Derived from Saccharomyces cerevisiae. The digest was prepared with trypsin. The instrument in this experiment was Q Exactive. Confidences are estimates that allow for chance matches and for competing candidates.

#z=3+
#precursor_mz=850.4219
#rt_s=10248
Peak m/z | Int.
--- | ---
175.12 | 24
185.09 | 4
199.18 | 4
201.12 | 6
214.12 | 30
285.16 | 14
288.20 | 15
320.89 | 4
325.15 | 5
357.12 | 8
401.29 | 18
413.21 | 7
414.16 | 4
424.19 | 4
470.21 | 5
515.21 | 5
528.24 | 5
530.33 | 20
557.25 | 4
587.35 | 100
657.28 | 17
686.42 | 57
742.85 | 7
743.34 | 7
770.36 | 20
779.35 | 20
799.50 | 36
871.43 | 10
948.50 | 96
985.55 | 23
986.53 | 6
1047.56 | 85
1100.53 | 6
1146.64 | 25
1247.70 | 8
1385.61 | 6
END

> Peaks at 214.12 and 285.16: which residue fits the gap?
Gap: 71.04 | Match: alanine (A) | Residue mass: 71.04

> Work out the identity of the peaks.
y1 175.12
y2 288.20
y3 401.29
y4 530.33
y5 587.35
y6 686.42
y7 799.50
y8 948.50
y9 1047.56
y10 1146.64
b3 214.12
b4 285.16
b5 413.21
b6 528.24
b7 657.28
b8 770.36
b15-H2O 1385.61
int. TV 201.12

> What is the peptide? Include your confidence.
AAAAQDEITGDGTTTVVC(mmts)LVGELLR
Probability: 0.99

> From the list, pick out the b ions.
b3, b4, b5, b6, b7 and b8.

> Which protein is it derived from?
T-complex protein 1 subunit zeta (CCT6, P39079), residues 79 to 103.